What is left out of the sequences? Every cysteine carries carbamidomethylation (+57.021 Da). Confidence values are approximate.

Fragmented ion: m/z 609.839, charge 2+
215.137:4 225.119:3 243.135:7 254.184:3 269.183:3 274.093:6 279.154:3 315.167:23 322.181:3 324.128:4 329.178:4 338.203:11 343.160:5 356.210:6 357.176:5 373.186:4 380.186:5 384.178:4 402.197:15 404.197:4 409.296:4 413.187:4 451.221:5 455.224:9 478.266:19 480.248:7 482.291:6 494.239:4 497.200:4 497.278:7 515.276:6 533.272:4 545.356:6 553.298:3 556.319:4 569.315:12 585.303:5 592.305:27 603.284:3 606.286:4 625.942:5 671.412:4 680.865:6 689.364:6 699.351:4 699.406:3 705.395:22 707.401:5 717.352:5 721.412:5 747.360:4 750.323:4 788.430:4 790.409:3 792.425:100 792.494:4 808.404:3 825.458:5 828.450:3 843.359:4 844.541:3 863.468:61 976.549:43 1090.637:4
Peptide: ELLASINSLMK
How sure: very high
PTMs: none
Cleavages seen: 7 of 10
Measured neutral mass: 1217.663 Da
Peak identities: 215.137 [a2]; 225.119 [b2-H2O]; 243.135 [b2]; 315.167 [int SIN]; 338.203 [b3-H2O]; 402.197 [int SINS]; 478.266 [y4]; 592.305 [y5]; 705.395 [y6]; 792.425 [y7]; 828.450 [b8]; 863.468 [y8]; 976.549 [y9]

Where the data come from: This one is from Mus musculus. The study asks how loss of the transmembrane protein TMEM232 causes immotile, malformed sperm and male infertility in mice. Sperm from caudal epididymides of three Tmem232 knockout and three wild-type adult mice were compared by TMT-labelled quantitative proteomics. The sample: material: sperm from caudal epididymis; time: 8 weeks old; multiplexed genotypes: Tmem232 knockout and wild type. Enzyme used for proteolysis: trypsin. Source instrument: timsTOF Pro. The peak lists were processed by MaxQuant, which moves fragments of known charge to their 1+ m/z.